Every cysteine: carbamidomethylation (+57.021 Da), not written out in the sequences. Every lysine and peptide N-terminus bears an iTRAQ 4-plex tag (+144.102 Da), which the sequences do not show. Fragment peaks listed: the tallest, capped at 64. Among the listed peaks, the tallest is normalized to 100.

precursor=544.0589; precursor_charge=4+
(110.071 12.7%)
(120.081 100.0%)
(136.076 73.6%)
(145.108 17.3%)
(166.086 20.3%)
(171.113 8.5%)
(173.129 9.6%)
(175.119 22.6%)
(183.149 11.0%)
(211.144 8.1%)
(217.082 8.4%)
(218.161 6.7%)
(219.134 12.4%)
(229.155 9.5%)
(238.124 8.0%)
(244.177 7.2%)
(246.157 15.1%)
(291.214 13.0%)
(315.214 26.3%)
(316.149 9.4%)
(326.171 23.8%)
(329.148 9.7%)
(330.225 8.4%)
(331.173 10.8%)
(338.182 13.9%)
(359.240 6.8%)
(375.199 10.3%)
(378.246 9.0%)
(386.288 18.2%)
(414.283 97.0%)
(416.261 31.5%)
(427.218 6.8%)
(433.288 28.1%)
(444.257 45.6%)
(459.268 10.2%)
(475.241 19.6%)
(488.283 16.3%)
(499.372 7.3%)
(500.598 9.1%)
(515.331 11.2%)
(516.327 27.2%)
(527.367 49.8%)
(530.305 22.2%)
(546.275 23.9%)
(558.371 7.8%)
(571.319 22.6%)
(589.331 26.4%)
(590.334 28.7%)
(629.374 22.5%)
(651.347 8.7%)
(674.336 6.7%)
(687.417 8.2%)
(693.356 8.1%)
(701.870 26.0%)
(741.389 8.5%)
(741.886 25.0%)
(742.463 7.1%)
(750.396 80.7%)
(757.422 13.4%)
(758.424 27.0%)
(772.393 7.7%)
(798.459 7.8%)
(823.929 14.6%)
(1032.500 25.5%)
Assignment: VAVLFPTLRPGGFQAHYR (99%)
Theoretical neutral mass: 2172.2078 Da; Cleavages seen: 13 of 17; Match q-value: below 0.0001; From protein: Sequestosome-1 (Sqstm1, Q64337); Residues: 51-68; Organism: Mus musculus; Residues whose order the peaks leave open: L8-R9, P10-F13
Identified fragments:
mz,ion
120.081,Imm-F
414.283,b3
750.396,y13++
136.076,Imm-Y
527.367,b4
315.214,b2
701.870,y12++
1032.500,y9
741.886,y13-NH3++
546.275,y4
175.119,y1
475.241,y3
386.288,a3
145.108,tag ion
823.929,y14++
338.182,y2
110.071,Imm-H
500.598,y13+++
651.347,y11++
171.113,int. AV
741.389,y13-H2O++
693.356,y12-NH3++
238.124,y3++
499.372,a4
244.177,b1
674.336,y5

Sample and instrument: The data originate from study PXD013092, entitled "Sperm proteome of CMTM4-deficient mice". This sample is of Mus musculus origin. The sample: material: sperm; itraq mix: Cmtm4 knockout and wild type. The protease used was trypsin. Mass spectrometer: Q Exactive.